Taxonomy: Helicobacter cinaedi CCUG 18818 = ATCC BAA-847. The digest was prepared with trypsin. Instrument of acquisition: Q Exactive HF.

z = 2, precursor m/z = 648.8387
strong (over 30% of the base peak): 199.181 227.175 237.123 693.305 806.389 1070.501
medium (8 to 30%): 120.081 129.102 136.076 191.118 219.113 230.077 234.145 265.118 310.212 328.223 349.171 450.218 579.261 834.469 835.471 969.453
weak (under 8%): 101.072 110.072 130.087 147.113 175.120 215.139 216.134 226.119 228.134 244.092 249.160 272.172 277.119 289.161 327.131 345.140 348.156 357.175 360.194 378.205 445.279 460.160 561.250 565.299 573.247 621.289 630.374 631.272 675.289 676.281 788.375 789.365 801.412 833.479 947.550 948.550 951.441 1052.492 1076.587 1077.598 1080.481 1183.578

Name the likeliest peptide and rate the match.
LITYLNETDSK
Assignment confidence: confident, 99%
Other candidates: nothing close

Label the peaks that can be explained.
[(129.102, "y1-H2O"), (130.087, "y1-NH3"), (136.076, "Y immonium"), (147.113, "y1"), (199.181, "a2"), (215.139, "int(IT)"), (216.134, "y2-H2O"), (227.175, "b2"), (228.134, "int(LN)"), (234.145, "y2"), (237.123, "int(TY-CO)"), (244.092, "int(NE)"), (265.118, "int(TY)"), (310.212, "b3-H2O"), (327.131, "int(NET-H2O)"), (328.223, "b3"), (345.140, "int(NET)"), (349.171, "y3"), (357.175, "int(LNE)"), (360.194, "int(ITY-H2O)"), (378.205, "int(ITY)"), (450.218, "y4"), (561.250, "y5-H2O"), (579.261, "y5"), (675.289, "y6-H2O"), (676.281, "y6-NH3"), (693.305, "y6"), (788.375, "y7-H2O"), (789.365, "y7-NH3"), (806.389, "y7"), (951.441, "y8-H2O"), (969.453, "y8"), (1052.492, "y9-H2O"), (1070.501, "y9"), (1183.578, "y10")]

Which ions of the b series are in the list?
b2 and b3.

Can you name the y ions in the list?
y1, y2, y3, y4, y5, y6, y7, y8, y9 and y10.

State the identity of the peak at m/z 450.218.
m/z 450.218, ion y4, the last 4 residues (TDSK), charge 1+.